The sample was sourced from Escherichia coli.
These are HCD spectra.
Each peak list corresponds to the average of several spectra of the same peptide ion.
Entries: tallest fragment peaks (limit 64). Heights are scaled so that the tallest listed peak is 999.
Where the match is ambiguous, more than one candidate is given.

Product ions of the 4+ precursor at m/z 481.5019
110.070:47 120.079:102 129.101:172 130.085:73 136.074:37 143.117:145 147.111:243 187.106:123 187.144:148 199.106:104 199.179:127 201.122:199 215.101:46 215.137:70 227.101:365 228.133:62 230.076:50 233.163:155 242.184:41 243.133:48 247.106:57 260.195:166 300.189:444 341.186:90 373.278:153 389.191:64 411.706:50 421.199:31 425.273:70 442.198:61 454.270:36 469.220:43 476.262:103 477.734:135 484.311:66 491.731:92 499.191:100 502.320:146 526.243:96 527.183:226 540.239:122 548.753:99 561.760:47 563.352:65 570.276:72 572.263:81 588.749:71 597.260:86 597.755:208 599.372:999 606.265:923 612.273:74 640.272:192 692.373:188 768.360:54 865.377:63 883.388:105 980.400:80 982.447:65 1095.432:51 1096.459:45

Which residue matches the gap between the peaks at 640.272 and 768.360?
They sit 128.088 apart, and that matches lysine (K) (residue mass 128.095).

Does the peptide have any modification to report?
Yes. Modification entry: cyclisation to pyroglutamate on E1.

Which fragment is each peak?
y1 (147.111) | y2 (260.195) | y3 (373.278) | y3 2+ (187.144) | y4 (502.320) | y5 (599.372) | y5 2+ (300.189) | b4 (527.183) | b5 (640.272) | b6 (768.360) | b7 (883.388) | b7 2+ (442.198) | b8 (982.447) | b8 2+ (491.731) | b9 2+ (548.753) | b10 2+ (606.265) | y1-H2O (129.101) | y1-NH3 (130.085) | y2-H2O (242.184) | y4-H2O (484.311) | b7-H2O (865.377) | b9-NH3 2+ (540.239) | b10-H2O 2+ (597.260) | b10-NH3 2+ (597.755) | a2 (247.106) | a4 (499.191) | a5 (612.273) | internal DV-CO (187.106) | internal PE-CO (199.106) | internal DV (215.101) | internal EL-CO (215.137) | internal PE (227.101) | internal ND (230.076) | internal EL (243.133) | imm. H (110.070) | imm. Y (136.074)

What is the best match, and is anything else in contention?
E[Glu->pyro-Glu]YDHIKDVNDLPELLK
Estimated confidence: very high
Not ruled out: none

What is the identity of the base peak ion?
m/z 599.372 is y5: the last 5 residues (PELLK), charge 1+.

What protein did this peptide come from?
Inorganic pyrophosphatase (ppa, P0A7A9), residues 117 to 132.

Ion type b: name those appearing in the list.
b4, b5, b6, b7, b8, b9 and b10.